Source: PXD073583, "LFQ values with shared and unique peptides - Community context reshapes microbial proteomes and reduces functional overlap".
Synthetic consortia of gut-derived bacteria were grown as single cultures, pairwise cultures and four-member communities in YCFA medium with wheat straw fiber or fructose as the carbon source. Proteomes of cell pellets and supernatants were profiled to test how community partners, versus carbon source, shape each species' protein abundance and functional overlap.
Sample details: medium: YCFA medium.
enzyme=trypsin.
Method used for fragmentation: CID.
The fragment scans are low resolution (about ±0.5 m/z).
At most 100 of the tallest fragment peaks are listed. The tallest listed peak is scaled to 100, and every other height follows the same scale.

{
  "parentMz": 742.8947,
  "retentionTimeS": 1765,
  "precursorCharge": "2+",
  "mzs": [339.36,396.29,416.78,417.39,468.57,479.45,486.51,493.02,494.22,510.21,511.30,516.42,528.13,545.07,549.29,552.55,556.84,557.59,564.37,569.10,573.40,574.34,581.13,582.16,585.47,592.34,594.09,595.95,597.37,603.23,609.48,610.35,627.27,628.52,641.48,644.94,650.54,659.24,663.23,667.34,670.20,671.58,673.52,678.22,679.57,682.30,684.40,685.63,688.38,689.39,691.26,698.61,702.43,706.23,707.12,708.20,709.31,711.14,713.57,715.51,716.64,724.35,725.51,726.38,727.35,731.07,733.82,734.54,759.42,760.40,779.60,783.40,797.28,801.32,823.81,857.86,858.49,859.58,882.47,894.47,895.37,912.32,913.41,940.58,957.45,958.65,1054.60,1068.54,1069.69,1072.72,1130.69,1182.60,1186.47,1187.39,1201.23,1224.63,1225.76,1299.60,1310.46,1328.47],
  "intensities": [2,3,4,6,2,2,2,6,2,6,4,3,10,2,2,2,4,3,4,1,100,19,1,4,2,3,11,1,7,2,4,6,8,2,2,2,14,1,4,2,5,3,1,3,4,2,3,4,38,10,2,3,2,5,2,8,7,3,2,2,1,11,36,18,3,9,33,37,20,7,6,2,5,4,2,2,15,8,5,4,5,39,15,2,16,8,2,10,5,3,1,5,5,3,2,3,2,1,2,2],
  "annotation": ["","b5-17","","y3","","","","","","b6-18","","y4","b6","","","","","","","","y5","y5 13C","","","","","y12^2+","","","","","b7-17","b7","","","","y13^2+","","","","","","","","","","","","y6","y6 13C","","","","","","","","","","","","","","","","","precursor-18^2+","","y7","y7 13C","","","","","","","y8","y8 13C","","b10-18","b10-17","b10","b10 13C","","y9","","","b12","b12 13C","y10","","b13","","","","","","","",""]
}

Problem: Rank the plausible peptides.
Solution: GQLGGDVVADGVNKR (confident, 99%)

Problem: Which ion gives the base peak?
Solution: Assignment for m/z 573.40: y5, i.e. the last 5 residues (GVNKR), charge 1+.